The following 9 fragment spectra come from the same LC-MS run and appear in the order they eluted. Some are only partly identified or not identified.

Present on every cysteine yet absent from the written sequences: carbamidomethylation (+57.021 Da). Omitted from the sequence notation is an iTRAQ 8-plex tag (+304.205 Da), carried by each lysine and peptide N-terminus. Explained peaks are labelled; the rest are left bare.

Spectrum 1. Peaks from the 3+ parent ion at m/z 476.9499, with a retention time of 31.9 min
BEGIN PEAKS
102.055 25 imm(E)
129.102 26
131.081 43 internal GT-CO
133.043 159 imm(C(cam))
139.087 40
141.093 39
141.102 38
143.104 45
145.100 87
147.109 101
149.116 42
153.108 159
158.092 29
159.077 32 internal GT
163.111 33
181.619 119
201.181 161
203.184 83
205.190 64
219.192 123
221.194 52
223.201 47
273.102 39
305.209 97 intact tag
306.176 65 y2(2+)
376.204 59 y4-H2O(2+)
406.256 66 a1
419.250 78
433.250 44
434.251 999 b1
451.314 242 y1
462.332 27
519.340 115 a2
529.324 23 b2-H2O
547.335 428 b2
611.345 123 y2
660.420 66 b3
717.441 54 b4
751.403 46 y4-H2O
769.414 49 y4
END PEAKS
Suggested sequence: EILGTCK (confidence 0.95)

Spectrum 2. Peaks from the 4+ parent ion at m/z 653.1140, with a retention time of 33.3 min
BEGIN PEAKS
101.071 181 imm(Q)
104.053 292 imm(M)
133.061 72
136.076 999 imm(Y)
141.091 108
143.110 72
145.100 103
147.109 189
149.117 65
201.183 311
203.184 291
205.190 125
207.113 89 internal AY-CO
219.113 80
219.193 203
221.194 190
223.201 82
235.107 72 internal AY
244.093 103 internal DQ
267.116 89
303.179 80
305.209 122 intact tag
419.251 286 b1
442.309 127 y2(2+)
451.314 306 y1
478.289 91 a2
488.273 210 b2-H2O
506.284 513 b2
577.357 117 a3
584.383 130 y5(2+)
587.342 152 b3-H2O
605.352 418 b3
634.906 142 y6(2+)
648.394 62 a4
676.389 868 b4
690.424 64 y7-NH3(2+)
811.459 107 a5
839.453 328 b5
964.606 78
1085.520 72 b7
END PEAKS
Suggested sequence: NSVAYMDQQTGNLKK (confidence 0.99)

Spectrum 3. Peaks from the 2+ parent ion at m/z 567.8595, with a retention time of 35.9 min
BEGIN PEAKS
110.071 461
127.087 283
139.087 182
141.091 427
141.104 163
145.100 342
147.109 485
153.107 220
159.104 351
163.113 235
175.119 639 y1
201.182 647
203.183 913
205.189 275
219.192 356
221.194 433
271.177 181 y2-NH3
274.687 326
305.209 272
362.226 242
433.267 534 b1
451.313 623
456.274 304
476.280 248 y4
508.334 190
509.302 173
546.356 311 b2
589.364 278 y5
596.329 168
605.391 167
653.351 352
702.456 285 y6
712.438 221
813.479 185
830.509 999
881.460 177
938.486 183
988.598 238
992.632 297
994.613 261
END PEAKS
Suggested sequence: QIISTIR (confidence 0.95)

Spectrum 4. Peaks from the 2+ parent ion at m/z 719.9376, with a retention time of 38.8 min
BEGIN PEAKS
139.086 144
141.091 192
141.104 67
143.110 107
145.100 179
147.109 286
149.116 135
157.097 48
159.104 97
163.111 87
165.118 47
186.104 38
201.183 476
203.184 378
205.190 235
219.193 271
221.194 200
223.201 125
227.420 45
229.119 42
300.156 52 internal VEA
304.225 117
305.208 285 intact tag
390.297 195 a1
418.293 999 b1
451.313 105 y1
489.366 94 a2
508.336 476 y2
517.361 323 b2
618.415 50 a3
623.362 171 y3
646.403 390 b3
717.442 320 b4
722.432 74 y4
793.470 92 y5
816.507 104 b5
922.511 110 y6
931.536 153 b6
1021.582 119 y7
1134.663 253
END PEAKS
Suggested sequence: LVEAVDGK (confidence 0.80) or IVEAVDGK (confidence 0.20)
These differ only by I and L, which have the same mass.

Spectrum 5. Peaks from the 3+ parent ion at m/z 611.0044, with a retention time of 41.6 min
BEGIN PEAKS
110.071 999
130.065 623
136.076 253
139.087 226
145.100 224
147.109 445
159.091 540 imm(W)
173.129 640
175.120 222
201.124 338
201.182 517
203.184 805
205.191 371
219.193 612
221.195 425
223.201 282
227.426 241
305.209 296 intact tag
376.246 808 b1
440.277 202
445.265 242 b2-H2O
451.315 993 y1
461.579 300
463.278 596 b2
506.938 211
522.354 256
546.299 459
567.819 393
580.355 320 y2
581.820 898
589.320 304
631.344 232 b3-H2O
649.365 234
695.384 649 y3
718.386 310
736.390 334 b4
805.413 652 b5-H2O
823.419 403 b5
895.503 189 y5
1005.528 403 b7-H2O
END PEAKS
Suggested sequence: ASWSSLSIDEK (confidence 0.99)

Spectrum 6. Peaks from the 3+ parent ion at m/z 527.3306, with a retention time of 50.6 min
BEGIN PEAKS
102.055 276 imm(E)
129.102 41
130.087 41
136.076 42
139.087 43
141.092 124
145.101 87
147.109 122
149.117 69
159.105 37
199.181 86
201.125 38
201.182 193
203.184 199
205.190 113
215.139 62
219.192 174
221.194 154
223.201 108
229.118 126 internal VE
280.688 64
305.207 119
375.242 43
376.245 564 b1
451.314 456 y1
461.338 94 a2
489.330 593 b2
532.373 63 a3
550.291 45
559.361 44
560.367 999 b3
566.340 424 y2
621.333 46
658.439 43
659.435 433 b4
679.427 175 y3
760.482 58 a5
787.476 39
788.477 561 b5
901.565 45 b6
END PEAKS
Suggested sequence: ALAVELLDK (confidence 0.99)

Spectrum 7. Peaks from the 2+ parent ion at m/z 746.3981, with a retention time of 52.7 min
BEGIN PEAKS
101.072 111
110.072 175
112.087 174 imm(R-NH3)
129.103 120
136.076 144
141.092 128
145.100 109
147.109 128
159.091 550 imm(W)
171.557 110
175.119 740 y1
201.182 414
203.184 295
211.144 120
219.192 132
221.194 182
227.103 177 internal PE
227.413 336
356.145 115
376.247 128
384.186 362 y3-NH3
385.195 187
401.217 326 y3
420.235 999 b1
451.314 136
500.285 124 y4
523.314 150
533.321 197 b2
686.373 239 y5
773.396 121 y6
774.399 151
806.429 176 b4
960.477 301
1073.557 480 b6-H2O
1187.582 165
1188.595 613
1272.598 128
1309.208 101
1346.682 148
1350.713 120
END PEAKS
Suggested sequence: DIWSWVPER (confidence 0.99)

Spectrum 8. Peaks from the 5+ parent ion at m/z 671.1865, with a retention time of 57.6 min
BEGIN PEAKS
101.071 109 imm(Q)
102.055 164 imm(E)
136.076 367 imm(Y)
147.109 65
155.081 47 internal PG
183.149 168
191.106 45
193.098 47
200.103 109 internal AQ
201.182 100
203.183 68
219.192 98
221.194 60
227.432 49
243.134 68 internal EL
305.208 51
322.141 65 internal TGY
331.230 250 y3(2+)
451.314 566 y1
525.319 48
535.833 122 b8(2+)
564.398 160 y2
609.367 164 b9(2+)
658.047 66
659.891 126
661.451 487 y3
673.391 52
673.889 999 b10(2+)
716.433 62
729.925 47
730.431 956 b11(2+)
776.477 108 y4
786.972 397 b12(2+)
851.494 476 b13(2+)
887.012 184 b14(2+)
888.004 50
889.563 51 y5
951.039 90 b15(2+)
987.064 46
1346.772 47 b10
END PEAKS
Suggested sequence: GIIRPGTAFELLEAQAATGYVIDPIK (confidence 0.99)

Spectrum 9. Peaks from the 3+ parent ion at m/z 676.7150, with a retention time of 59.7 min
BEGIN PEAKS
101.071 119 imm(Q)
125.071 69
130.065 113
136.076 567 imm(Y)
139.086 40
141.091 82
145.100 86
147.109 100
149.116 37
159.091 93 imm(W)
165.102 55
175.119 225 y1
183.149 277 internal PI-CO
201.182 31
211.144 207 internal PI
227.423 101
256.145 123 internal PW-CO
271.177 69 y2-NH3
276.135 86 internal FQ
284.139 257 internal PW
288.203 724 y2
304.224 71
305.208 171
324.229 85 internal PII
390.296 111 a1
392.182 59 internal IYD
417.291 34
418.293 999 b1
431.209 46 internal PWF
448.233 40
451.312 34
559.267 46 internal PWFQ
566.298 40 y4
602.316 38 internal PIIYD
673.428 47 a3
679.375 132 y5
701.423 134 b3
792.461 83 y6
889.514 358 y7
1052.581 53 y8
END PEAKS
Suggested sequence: IPWFQYPIIYDIR (confidence 0.99)

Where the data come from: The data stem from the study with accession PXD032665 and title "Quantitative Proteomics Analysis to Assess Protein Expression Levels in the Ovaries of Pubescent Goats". The biological material was derived from Capra hircus. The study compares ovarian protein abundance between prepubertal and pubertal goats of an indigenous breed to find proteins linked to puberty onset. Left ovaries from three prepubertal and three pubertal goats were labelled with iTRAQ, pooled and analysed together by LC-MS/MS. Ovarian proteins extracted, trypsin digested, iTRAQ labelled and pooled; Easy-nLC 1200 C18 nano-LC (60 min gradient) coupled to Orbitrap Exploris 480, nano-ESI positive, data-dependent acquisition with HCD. Recorded for this sample: strain: Anhui white goat; material: ovary; itraq mix: prepubertal and pubertal ovaries. Enzyme: trypsin.